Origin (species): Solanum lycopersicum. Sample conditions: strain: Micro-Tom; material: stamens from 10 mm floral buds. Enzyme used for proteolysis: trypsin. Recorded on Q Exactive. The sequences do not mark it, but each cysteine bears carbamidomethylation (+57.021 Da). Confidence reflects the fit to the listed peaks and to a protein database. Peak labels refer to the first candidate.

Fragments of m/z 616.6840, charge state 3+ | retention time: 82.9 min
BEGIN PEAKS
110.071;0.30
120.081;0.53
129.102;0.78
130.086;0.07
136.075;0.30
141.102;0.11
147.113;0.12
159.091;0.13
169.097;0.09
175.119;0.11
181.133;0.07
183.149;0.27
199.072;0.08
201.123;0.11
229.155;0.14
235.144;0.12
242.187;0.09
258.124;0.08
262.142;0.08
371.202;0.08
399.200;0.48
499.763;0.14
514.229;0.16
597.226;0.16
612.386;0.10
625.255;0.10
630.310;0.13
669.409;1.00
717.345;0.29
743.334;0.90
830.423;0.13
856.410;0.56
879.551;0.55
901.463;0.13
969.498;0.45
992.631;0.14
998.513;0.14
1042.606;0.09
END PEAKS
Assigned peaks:
ion	m/z
immonium H	110.071
y1-H2O	129.102
y1-NH3	130.086
y1	147.113
immonium W	159.091
b2	242.187
internal-WA	258.124
y2	262.142
y3	399.200
y4	514.229
b5	612.386
y5-NH3	625.255
b6	669.409
y6	743.334
y7	856.410
b8	879.551
y8	969.498
b9	992.631
Hits:
#1 KLWALGPILLTQDHDK: firm, 99%
Molecular formula: C86H138N22O23
Calculated monoisotopic mass: 1847.0305 Da
Precursor error: -0.2 ppm
Cleavages seen: 10 of 15
Species: Solanum lycopersicum
Observed mass: 1847.030 Da
Residues whose order the peaks leave open: K1-L2, W3-L5, P7-I8, T11-Q12